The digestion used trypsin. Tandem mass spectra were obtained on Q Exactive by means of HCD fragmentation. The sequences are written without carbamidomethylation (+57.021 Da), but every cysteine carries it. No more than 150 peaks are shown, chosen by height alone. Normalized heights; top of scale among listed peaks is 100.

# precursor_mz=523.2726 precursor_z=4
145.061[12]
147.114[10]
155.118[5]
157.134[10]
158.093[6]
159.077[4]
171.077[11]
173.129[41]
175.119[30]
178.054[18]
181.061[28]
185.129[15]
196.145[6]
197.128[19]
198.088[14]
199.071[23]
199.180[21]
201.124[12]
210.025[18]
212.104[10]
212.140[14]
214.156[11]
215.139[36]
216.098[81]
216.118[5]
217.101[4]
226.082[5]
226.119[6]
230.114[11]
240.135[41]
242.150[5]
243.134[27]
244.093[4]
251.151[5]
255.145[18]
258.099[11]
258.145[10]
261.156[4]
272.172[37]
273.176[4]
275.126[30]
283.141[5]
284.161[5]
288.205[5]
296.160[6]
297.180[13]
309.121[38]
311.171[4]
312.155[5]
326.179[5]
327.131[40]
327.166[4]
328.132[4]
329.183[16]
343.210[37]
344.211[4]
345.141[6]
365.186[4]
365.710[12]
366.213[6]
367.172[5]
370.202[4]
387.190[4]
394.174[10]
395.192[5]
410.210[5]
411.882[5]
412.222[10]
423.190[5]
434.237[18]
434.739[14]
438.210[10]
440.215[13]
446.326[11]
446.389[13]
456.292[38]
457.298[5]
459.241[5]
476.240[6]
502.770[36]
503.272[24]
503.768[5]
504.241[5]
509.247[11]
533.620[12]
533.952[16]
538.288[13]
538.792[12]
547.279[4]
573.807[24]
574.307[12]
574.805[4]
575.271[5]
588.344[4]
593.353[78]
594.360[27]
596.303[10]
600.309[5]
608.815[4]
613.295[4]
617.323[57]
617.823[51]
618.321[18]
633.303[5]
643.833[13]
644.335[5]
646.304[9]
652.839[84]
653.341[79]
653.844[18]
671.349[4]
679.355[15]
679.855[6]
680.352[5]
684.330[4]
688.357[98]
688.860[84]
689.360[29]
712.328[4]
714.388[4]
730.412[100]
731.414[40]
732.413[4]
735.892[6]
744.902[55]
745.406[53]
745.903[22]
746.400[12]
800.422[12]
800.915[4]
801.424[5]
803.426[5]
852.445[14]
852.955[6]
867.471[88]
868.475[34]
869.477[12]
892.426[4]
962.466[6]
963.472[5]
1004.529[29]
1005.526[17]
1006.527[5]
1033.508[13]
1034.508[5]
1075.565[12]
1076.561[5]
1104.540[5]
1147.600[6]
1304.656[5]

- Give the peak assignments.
  175.119 -> y1, 272.172 -> y2, 343.210 -> y3, 456.292 -> y4, 593.353 -> y5, 297.180 -> y5^2+, 730.412 -> y6, 365.710 -> y6^2+, 867.471 -> y7, 434.237 -> y7^2+, 1004.529 -> y8, 502.770 -> y8^2+, 1075.565 -> y9, 538.288 -> y9^2+, 573.807 -> y10^2+, 617.323 -> y11^2+, 411.882 -> y11^3+, 652.839 -> y12^2+, 688.357 -> y13^2+, 459.241 -> y13^3+, 744.902 -> y14^2+, 852.445 -> y16^2+, 145.061 -> b2, 258.145 -> b3, 387.190 -> b4, 158.093 -> y1-17, 255.145 -> y2-17, 326.179 -> y3-17, 608.815 -> y11-17^2+, 643.833 -> y12-18^2+, 679.355 -> y13-18^2+, 735.892 -> y14-18^2+, 800.422 -> y15-17^2+, 240.135 -> b3-18, 157.134 -> int. LA-28, 159.077 -> int. AS, 173.129 -> int. SL-28, 185.129 -> int. LA, 198.088 -> int. SQ-18, 201.124 -> int. SL, 212.104 -> int. AAS-18, 214.156 -> int. QL-28, 215.139 -> int. LE-28, 216.098 -> int. SQ, 230.114 -> int. AAS, 242.150 -> int. QL, 243.134 -> int. LE, 251.151 -> int. HL, 275.126 -> int. HH, 311.171 -> int. SQL-18, 327.131 -> int. ESQ-18, 329.183 -> int. SQL, 345.141 -> int. ESQ, 367.172 -> int. SAAH, 217.101 -> int. SQ iso1, 273.176 -> y2 iso1, 328.132 -> int. ESQ-18 iso1, 344.211 -> y3 iso1, 366.213 -> y6^2+ iso1, 434.739 -> y7^2+ iso1, 457.298 -> y4 iso1, 503.272 -> y8^2+ iso1, 538.792 -> y9^2+ iso1, 574.307 -> y10^2+ iso1, 574.805 -> y10^2+ iso2, 594.360 -> y5 iso1, 617.823 -> y11^2+ iso1, 618.321 -> y11^2+ iso2, 644.335 -> y12-18^2+ iso1, 653.341 -> y12^2+ iso1, 653.844 -> y12^2+ iso2, 679.855 -> y13-18^2+ iso1, 680.352 -> y13-18^2+ iso2, 688.860 -> y13^2+ iso1, 689.360 -> y13^2+ iso2, 731.414 -> y6 iso1, 732.413 -> y6 iso2, 745.406 -> y14^2+ iso1, 745.903 -> y14^2+ iso2, 746.400 -> y14^2+ iso3, 868.475 -> y7 iso1, 869.477 -> y7 iso2, 1005.526 -> y8 iso1, 1006.527 -> y8 iso2, 1076.561 -> y9 iso1

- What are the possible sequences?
  GSLESQLAASAAHHHHLAPR
Confidence in the match: 0.99
Other candidates: n/a

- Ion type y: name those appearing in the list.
  y1, y2, y3, y4, y5, y6, y7, y8, y9, y10, y11, y12, y13, y14 and y16.